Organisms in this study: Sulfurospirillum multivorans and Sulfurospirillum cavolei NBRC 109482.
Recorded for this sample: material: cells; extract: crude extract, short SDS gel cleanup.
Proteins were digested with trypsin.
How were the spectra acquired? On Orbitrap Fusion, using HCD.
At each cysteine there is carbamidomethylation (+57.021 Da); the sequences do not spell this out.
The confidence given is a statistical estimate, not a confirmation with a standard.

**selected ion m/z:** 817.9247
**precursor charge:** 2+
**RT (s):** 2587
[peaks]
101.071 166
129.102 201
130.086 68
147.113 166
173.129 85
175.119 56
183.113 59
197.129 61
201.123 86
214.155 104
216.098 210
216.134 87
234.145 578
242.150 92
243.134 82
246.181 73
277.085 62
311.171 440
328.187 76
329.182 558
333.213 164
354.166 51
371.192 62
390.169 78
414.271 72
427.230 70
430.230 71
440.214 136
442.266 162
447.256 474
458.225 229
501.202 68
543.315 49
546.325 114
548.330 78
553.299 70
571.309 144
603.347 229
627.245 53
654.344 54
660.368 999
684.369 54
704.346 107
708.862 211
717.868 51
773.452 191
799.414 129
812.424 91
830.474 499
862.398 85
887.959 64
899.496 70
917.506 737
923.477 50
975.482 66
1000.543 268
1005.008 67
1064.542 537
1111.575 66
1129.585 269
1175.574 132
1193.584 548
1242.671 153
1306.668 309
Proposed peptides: {"LSQLEM[Oxidation]SGIGGVNVSK": "99%"}
Modified residues: oxidation on M6; Chemical formula: C68H119N19O25S; Error: +0.2 ppm; Share of listed intensity explained: 88%; Bonds covered: 14 of 15; Residues the ladder does not order: L1-S2
Peak labels:
101.071: imm Q
129.102: y1-H2O
130.086: y1-NH3
147.113: y1
173.129: a2
183.113: b2-H2O
201.123: b2
214.155: QL-CO internal
216.098: SQ internal
216.134: y2-H2O
234.145: y2
242.150: QL internal
243.134: LE internal
277.085: EM[Oxidation] internal
311.171: b3-H2O
329.182: b3
333.213: y3
371.192: QLE internal
390.169: LEM[Oxidation] internal
414.271: a4
430.230: y4-NH3
442.266: b4
447.256: y4
458.225: SQLE internal
543.315: a5
546.325: y5
553.299: b5-H2O
571.309: b5
603.347: y6
654.344: b6-CH4SO
660.368: y7
708.862: y14-H2O++
717.868: y14++
773.452: y8
830.474: y9
862.398: b8
899.496: y10-H2O
917.506: y10
975.482: b9
1000.543: y11-CH4SO
1064.542: y11
1129.585: y12-CH4SO
1175.574: y12-H2O
1193.584: y12
1242.671: y13-CH4SO
1306.668: y13